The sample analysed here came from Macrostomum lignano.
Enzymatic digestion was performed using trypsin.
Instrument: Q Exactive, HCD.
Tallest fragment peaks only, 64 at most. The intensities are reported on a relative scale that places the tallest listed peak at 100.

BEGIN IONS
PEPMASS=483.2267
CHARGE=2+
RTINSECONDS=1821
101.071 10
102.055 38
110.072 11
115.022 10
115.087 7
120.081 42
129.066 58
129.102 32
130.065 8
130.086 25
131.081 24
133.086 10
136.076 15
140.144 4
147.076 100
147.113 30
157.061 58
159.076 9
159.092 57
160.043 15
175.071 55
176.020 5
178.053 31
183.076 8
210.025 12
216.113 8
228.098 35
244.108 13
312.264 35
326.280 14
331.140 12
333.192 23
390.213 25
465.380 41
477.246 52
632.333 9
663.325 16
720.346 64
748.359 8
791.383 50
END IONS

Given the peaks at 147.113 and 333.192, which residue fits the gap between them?
The residue mass of tryptophan (W) is 186.079, which matches the gap of 186.079.

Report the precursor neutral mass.
M = (m/z − 1.00728) × 2 = 964.439 Da.

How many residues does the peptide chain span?
9 residues.

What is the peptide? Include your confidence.
* SSAGWSGWK	secure

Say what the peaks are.
147.11 y1 | 333.19 y2 | 390.21 y3 | 477.25 y4 | 663.33 y5 | 720.35 y6 | 791.38 y7 | 175.07 b2 | 129.10 y1-H2O | 130.09 y1-NH3 | 157.06 b2-H2O | 228.10 b3-H2O | 147.08 a2 | 101.07 int. AG-CO | 129.07 int. AG | 131.08 int. SA-CO | 159.08 int. SA | 216.11 int. GW-CO | 244.11 int. GW | 331.14 int. GWS | 159.09 imm. W

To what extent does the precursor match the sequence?
theoretical_mz=483.2274; error=-1.5 ppm.

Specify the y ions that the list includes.
y1, y2, y3, y4, y5, y6 and y7.

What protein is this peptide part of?
Zonadhesin (A0A1I8GP21), residues 2456 to 2464 (other genes whose proteins hold it: 3).